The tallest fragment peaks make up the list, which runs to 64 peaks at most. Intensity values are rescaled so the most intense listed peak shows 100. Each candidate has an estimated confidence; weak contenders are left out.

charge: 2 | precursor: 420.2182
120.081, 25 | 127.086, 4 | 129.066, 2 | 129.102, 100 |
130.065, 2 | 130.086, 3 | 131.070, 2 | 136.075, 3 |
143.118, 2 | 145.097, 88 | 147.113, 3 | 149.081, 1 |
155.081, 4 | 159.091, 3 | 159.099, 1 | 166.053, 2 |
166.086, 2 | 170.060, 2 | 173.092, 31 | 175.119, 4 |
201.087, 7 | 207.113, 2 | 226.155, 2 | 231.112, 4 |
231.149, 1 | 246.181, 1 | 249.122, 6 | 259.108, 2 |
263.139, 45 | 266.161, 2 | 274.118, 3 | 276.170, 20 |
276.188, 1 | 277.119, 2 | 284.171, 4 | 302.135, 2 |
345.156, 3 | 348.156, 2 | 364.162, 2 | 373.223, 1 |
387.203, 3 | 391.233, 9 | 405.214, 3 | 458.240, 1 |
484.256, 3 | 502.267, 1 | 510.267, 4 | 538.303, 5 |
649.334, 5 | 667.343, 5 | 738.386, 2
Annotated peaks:
| m/z | ion |
|---|---|
| 120.081 | imm. F |
| 145.097 | a_2 |
| 155.081 | b_2-H2O |
| 166.086 | y_1 |
| 173.092 | b_2 |
| 201.087 | int AE |
| 226.155 | int KP |
| 249.122 | int EF-CO |
| 259.108 | int EF-H2O |
| 263.139 | y_2 |
| 276.170 | int FK |
| 277.119 | int EF |
| 302.135 | b_3 |
| 348.156 | int AEF |
| 373.223 | y_3-H2O |
| 387.203 | int EFK-H2O |
| 391.233 | y_3 |
| 405.214 | int EFK |
| 502.267 | int EFKP |
| 538.303 | y_4 |
| 649.334 | y_5-H2O |
| 667.343 | y_5 |
| 738.386 | y_6 |
Possible identities:
1) TAEFKPF	high, 99%
Monoisotopic mass: 838.4225 Da | Precursor mass error: -0.8 ppm | Explained intensity: 62% | Backbone bonds with an ion: 6 of 6 | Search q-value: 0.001 | Measured neutral mass: 838.422 Da | Termini: one end was not made by the enzyme

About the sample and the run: The sample derives from Marchantia polymorpha. The proteins underwent trypsin digestion. For these measurements the instrument was Orbitrap Exploris 480 and fragmentation was done by HCD.